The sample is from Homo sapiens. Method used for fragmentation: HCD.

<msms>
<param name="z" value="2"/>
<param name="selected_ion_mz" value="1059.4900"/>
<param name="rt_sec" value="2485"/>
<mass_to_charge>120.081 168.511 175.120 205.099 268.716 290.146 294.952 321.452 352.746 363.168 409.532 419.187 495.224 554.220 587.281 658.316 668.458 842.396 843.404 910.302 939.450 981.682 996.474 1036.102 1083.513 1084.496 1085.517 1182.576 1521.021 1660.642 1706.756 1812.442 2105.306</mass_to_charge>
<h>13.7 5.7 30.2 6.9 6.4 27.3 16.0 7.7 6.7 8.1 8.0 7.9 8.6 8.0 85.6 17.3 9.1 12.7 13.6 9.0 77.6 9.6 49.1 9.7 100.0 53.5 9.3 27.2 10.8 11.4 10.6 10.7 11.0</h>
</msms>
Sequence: SAFGLTDDQVSGPPSAPAEDR at M+1, probability 0.85
Modified residues: none | Molecular formula: C89H137N25O35 | Theoretical neutral mass: 2115.9709 Da | Share of listed intensity explained: 68% | Bond coverage: 11 of 20 | Protein's organism: Homo sapiens
Annotation: imm F = 120.081 | y_1 = 175.120 | int. FG = 205.099 | y_2 = 290.146 | b_4 = 363.168 | y_3 = 419.187 | y_5 = 587.281 | y_6 = 658.316 | y_8 = 842.396 | y_8 13C = 843.404 | y_9 = 939.450 | y_10 = 996.474 | y_11 = 1083.513 | y_12 = 1182.576